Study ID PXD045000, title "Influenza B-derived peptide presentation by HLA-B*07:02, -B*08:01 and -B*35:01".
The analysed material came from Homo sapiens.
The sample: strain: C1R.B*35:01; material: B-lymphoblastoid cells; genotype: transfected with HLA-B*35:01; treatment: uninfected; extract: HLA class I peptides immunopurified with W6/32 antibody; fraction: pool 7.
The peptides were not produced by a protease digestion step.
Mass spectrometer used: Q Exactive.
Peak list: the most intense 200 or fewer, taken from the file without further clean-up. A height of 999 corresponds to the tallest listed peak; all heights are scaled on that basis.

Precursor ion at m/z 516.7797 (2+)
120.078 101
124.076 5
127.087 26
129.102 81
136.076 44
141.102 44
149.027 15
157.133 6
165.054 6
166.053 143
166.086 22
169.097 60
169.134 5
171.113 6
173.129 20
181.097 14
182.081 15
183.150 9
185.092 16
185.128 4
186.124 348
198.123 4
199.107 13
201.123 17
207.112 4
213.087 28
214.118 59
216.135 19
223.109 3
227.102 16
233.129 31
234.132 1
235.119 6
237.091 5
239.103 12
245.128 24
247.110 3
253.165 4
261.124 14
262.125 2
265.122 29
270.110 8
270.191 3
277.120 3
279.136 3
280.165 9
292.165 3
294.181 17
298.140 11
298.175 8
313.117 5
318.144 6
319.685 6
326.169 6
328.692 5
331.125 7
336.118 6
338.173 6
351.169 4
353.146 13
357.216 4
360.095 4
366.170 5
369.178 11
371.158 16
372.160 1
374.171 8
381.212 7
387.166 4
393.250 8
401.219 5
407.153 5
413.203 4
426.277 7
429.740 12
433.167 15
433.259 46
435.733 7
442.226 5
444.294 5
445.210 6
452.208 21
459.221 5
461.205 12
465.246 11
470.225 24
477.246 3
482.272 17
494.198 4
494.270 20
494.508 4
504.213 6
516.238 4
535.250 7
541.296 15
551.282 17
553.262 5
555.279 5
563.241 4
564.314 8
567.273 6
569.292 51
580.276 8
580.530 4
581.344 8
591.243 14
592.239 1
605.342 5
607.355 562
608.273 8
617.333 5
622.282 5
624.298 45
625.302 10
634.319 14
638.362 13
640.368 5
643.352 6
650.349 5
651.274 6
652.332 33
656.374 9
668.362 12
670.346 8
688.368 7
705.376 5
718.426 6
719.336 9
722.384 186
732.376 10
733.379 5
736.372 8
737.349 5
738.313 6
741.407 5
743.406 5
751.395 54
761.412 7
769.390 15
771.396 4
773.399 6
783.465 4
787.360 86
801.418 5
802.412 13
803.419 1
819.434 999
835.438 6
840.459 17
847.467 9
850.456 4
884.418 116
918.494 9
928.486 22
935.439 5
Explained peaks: 182.081 (y1), 239.103 (y2), 338.173 (y3), 494.270 (y4), 607.355 (y5), 722.384 (y6), 819.434 (y7), 918.494 (y8), 214.118 (b2), 477.246 (y4-NH3), 801.418 (y7-H2O), 802.412 (y7-NH3), 401.219 (y7-H2O 2+), 186.124 (a2), 185.092 (int(PD-CO)), 213.087 (int(PD)), 270.191 (int(IR)), 326.169 (int(PDI)), 482.272 (int(PDIR)), 581.344 (int(PDIRV)), 638.362 (int(PDIRVG)), 136.076 (immonium Y), 803.419 (y7-NH3 13C)
ID: NVPDIRVGY (0.99)
Modifications: none
Chemical formula: C46H73N13O14
Monoisotopic mass: 1031.5400 Da
Mass error: +4.7 ppm
Share of listed intensity explained: 56%
Bonds covered: 8 of 8
Species: Homo sapiens
Precursor neutral mass: 1031.545 Da
Order not shown by the fragments: none
Likely interfering peptide: FPYGDASKF, 2+, precursor 516.25. Ions: 166.086 (y1), 245.128 (b2), 294.181 (y2), 381.212 (y3), 567.273 (y5), 624.298 (y6), 651.274 (b6), 738.313 (b7), 787.360 (y7), 884.418 (y8)